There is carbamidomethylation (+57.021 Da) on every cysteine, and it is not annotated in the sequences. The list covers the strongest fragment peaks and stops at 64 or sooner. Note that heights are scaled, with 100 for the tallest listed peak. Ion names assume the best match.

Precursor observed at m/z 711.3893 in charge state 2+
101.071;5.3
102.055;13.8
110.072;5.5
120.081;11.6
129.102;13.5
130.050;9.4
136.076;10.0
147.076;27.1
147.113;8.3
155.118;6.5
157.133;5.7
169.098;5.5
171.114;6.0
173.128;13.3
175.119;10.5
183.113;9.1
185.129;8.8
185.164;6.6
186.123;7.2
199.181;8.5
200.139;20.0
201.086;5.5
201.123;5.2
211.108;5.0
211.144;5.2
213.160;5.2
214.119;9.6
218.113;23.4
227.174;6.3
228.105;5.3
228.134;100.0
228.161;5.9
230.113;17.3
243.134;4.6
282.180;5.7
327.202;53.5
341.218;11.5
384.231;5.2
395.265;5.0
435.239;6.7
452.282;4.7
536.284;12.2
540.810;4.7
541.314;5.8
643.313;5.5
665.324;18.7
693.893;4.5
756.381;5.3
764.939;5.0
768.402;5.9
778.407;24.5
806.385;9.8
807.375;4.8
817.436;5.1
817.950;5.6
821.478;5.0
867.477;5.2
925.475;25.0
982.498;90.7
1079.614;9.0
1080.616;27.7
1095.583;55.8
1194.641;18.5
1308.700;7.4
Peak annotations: 175.119 is y1 +R, 435.239 is y3 +PY, 536.284 is y4 +T, 665.324 is y5 +E, 778.407 is y6 +I, 925.475 is y7 +F, 982.498 is y8 +G, 1095.583 is y9 +L, 1194.641 is y10 +V, 1308.700 is y11 +N, 228.134 is b2 +IN, 327.202 is b3 +V, 211.108 is b2-NH3, 200.139 is a2, 171.114 is internal LG, 185.164 is internal VL-CO, 186.123 is internal NV-CO, 213.160 is internal VL, 214.119 is internal NV, 243.134 is internal IE, 102.055 is imm(E), 120.081 is imm(F), 136.076 is imm(Y)
Call: INVLGFIETPYR
ID confidence: 90%
PTMs: none; Molecular formula: C67H104N16O18; Bond coverage: 10 of 11; From protein: DNA-directed RNA polymerase subunit beta (rpoB, A0A4Q5HJ40); Residues: 542-553; Neutral mass: 1420.764 Da; Residues whose order the peaks leave open: P10-Y11

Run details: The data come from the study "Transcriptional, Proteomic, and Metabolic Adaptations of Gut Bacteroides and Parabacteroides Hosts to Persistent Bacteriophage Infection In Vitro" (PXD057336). The proteins were cleaved with trypsin. The spectra come from Orbitrap Exploris 480, and fragmentation was by HCD.